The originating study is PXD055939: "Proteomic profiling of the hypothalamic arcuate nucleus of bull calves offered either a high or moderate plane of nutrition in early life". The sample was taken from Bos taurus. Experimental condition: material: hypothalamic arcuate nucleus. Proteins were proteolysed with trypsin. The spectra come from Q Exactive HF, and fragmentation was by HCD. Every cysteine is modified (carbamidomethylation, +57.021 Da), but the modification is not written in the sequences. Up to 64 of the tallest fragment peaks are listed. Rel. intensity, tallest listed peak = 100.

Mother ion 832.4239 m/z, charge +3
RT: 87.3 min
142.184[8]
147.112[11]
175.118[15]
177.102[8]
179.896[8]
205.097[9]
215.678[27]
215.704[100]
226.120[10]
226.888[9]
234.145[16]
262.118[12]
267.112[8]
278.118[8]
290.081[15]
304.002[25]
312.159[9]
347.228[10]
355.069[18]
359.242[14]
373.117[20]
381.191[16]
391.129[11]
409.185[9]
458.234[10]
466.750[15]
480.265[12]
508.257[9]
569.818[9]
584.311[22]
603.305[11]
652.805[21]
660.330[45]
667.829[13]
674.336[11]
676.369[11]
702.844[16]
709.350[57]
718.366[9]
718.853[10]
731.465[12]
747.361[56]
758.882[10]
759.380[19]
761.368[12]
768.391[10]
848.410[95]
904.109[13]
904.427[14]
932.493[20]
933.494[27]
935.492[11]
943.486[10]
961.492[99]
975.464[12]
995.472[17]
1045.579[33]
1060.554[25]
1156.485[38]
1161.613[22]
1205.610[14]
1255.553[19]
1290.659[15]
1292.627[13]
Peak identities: y1 (175.12), int PQ (226.12), int CE (290.08), y3 (359.24), int CET-H2O (373.12), int CET (391.13), b8-NH3(2+) (458.23), b8(2+) (466.75), y5 (603.31), y6 (660.33), b11(2+) (667.83), b6 (676.37), b12-H2O(2+) (709.35), y7 (747.36), b13-H2O(2+) (758.88), b13-NH3(2+) (759.38), y8 (848.41), b8 (932.49), y9-H2O (943.49), y9 (961.49), b9 (1045.58), y10 (1060.55), y11 (1161.61), b10 (1205.61), y12 (1290.66)
Interpretation: IPQSHIQQICETVLTSGEDLAR
Probability: 99%
Modified residues: only the fixed ones; Chemical formula: C105H175N31O37S; Calculated mass: 2494.2486 Da; Error: +0.5 ppm; Cleavages seen: 13 of 21; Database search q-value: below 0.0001; Neutral mass: 2494.250 Da; Residues whose order the peaks leave open: I1-I6, E18-D19, L20-A21